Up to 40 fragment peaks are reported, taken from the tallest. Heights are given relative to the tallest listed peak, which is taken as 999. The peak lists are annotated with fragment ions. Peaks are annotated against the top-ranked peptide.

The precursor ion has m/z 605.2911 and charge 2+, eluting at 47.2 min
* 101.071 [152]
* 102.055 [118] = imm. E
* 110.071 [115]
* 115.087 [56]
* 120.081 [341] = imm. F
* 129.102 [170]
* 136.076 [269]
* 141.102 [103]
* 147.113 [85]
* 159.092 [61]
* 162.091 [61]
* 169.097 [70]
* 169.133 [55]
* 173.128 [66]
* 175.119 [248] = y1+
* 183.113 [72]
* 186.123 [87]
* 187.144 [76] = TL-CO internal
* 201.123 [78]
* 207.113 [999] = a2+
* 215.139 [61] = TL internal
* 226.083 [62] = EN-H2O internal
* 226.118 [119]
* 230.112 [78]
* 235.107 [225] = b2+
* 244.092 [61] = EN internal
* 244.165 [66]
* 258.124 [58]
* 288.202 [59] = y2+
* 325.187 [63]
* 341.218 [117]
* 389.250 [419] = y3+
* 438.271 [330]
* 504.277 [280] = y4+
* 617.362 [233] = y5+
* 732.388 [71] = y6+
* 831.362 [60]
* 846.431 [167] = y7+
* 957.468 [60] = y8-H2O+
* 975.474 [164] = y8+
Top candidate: SFENDLN[+0.9840]TLR
Reliability: very high
Modified residues: deamidation on N7
Formula: C51H80N14O20
Monoisotopic mass: 1208.5673 Da
Mass error: +0.3 ppm
Intensity explained: 60%
Backbone bonds with an ion: 8 of 9
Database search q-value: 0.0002
Organism: Drosophila melanogaster
Stretches of unproven order: S1-F2

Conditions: Sample from Drosophila melanogaster. Protein cleavage by trypsin. Precursors were fragmented using HCD; instrument: Q Exactive.